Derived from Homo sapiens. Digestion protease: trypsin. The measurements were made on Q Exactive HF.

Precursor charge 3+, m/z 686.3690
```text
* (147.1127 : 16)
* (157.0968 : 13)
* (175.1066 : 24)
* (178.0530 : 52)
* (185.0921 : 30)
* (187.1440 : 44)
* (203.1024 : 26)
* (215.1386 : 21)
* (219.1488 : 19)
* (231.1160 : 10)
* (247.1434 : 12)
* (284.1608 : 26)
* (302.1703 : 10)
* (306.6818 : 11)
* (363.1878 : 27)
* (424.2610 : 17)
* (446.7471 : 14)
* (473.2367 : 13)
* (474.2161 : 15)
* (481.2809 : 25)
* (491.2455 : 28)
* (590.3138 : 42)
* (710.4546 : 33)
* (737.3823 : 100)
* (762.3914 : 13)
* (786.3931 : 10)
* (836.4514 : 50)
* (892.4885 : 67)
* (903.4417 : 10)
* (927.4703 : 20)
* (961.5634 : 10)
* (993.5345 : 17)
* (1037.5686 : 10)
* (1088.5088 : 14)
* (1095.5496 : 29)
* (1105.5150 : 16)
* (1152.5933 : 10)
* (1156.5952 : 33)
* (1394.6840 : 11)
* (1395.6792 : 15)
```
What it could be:
  VRVELLHNPAFC[Carbamidomethyl]SLATTK picked at isotope +1 | 0.65
Measured neutral mass: 2056.085 Da (M+1 peak)
Ions assigned:
```text
* (147.1127 : 16) y1
* (157.0968 : 13) ?
* (175.1066 : 24) y3++
* (178.0530 : 52) ?
* (185.0921 : 30) ?
* (187.1440 : 44) ?
* (203.1024 : 26) ?
* (215.1386 : 21) ?
* (219.1488 : 19) ?
* (231.1160 : 10) ?
* (247.1434 : 12) ?
* (284.1608 : 26) ?
* (302.1703 : 10) y6-NH3++
* (306.6818 : 11) ?
* (363.1878 : 27) ?
* (424.2610 : 17) b7++
* (446.7471 : 14) ?
* (473.2367 : 13) ?
* (474.2161 : 15) ?
* (481.2809 : 25) b8++
* (491.2455 : 28) ?
* (590.3138 : 42) ?
* (710.4546 : 33) b6
* (737.3823 : 100) ?
* (762.3914 : 13) b13++
* (786.3931 : 10) ?
* (836.4514 : 50) ?
* (892.4885 : 67) ?
* (903.4417 : 10) ?
* (927.4703 : 20) ?
* (961.5634 : 10) b8
* (993.5345 : 17) ?
* (1037.5686 : 10) ?
* (1088.5088 : 14) ?
* (1095.5496 : 29) y10
* (1105.5150 : 16) ?
* (1152.5933 : 10) ?
* (1156.5952 : 33) ?
* (1394.6840 : 11) ?
* (1395.6792 : 15) ?
```